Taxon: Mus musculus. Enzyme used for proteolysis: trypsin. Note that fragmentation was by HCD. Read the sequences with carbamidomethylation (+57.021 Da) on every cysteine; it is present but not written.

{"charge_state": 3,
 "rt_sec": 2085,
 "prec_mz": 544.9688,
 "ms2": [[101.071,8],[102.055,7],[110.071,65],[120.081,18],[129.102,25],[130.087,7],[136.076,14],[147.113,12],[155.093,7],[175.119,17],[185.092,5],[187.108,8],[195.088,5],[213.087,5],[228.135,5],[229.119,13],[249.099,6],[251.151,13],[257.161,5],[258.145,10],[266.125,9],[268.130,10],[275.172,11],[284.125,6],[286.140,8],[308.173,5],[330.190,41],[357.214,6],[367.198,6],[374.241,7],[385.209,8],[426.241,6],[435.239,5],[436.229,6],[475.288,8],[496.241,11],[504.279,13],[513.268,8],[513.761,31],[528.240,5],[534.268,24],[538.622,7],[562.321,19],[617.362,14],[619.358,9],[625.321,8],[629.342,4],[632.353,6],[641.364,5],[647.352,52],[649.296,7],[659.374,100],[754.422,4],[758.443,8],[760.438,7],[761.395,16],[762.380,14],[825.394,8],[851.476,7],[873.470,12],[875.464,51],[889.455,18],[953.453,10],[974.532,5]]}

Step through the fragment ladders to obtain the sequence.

The 3+ precursor at m/z 544.9688 corresponds to a neutral mass of 1631.885 Da.

Beginning at water plus a proton (19.018), read the y ions from the C-terminus:
y1 147.113: +128.095 = K
y2 275.172: +128.059 = Q
y3 374.241: +99.069 = V
y4 475.288: +101.047 = T
y5 562.321: +87.033 = S
y6 659.374: +97.053 = P
y7 758.443: +99.069 = V
y8 873.470: +115.027 = D
Interval from the last y ion to the full peptide (MH+): 759.42 = a stretch that the mass alone does not identify

b ladder as read from the N-terminus, with a proton (1.007) as the base:
b2 251.151: +250.144 = perhaps H + L/I (order unknown)
b3 308.173: +57.022 = G
b5 534.268: +226.095 = perhaps E + P (order unknown)
b6 647.352: +113.084 = L/I
b7 760.438: +113.086 = L/I
b8 875.464: +115.026 = D
b9 974.532: +99.068 = V

Sequence with mass gaps: [gap 250.144]G[gap 226.095]LLDVPSTVQK. Read L as L or I.

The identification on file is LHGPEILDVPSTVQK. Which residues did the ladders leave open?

LH weighs 250.143, for the gap of 250.144.
PE weighs 226.095, for the gap of 226.095.
Whole peptide: calculated 1631.888 Da, measured 1631.885.

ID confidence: high
Identified fragments:
Q immonium: 101.071
E immonium: 102.055
H immonium: 110.071
y1-H2O: 129.102
y1-NH3: 130.087
y1: 147.113
internal PS: 185.092
internal HG: 195.088
internal VQ: 228.135
internal LD: 229.119
b2: 251.151
y2-H2O: 257.161
y2-NH3: 258.145
internal PST-H2O: 268.130
y2: 275.172
internal GPE: 284.125
internal PST: 286.140
b3: 308.173
y6²⁺: 330.190
y3-NH3: 357.214
y3: 374.241
internal VPST: 385.209
y4: 475.288
internal PSTVQ: 513.268
b5: 534.268
y5: 562.321
a6: 619.358
b6-H2O: 629.342
y6-H2O: 641.364
b6: 647.352
y6: 659.374
y7: 758.443
b7: 760.438
y8: 873.470
b8: 875.464
b9: 974.532